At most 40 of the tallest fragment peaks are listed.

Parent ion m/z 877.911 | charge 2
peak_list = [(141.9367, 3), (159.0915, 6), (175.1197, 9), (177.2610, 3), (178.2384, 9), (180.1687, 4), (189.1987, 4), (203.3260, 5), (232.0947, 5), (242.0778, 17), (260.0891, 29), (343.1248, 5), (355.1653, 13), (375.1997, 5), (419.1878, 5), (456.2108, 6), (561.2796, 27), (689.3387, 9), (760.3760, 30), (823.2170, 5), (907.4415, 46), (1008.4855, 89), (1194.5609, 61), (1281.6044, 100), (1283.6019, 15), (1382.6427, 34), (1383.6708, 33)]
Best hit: DGSLTSWTFAQWAER [99%]
PTMs: none; Chemical formula: C79H111N21O25; Monoisotopic mass: 1753.8060 Da; Cleavages seen: 10 of 14; Taxon: Trichoplusia ni
Peak labels: 159.0915 imm. W | 175.1197 y_1 | 232.0947 a_3 | 242.0778 b_3-H2O | 260.0891 b_3 | 355.1653 b_4-H2O | 375.1997 y_3 | 456.2108 b_5-H2O | 561.2796 y_4 | 689.3387 y_5 | 760.3760 y_6 | 907.4415 y_7 | 1008.4855 y_8 | 1281.6044 y_10 | 1382.6427 y_11

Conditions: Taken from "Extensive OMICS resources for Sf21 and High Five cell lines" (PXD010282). Species in the dataset: Spodoptera frugiperda and Trichoplusia ni. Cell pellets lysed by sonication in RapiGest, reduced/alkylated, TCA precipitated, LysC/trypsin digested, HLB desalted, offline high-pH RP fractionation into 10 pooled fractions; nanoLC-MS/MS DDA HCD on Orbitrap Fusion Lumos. Recorded for this sample: strain: High Five; material: cells; extract: tryptic peptides, high pH reversed-phase prefractionated; method: MaxQuant Andromeda peak list, HCD FTMS. The proteins had been digested by trypsin. Fragments with a clear isotope pattern were recalculated as singly charged ions.